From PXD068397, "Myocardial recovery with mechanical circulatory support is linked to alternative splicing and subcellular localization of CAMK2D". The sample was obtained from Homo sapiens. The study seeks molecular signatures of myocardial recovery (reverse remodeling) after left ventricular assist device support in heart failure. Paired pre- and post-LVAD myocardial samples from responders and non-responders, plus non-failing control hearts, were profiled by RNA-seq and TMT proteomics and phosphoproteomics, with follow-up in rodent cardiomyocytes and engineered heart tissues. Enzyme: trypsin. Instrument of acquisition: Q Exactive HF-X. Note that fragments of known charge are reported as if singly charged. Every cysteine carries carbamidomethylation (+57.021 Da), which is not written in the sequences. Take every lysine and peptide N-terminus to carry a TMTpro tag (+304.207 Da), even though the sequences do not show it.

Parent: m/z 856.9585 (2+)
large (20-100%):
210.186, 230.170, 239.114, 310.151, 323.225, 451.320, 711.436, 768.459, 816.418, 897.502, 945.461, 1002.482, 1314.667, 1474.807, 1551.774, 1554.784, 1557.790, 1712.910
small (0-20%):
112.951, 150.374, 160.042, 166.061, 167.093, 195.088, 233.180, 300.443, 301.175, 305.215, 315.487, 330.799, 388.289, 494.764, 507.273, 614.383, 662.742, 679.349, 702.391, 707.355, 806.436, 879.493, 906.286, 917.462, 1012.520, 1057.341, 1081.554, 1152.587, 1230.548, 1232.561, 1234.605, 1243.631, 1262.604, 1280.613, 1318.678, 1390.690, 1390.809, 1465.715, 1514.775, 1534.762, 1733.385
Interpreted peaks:
1712.910	precursor+
768.459	y4+
451.320	y1+
816.418	b5+
897.502	y5+
945.461	b6+
711.436	y3+
1002.482	b7+
1152.587	y8-H2O+
917.462	a6+
305.215	intact tag
1081.554	y7-H2O+
1234.605	a9+
1262.604	b9+
879.493	y5-H2O+
614.383	y2+
1012.520	y6+
Matches: {"THASDEGPYK": "confident"}
Formula: C63[13C]14H119N15[15N]4O24; Precursor mass error: -0.1 ppm; Share of listed intensity explained: 38%; Protein: Titin (TTN, Q8WZ42); Position in protein: 2507-2516; Precursor neutral mass: 1711.902 Da; Residues whose order the peaks leave open: T1-S4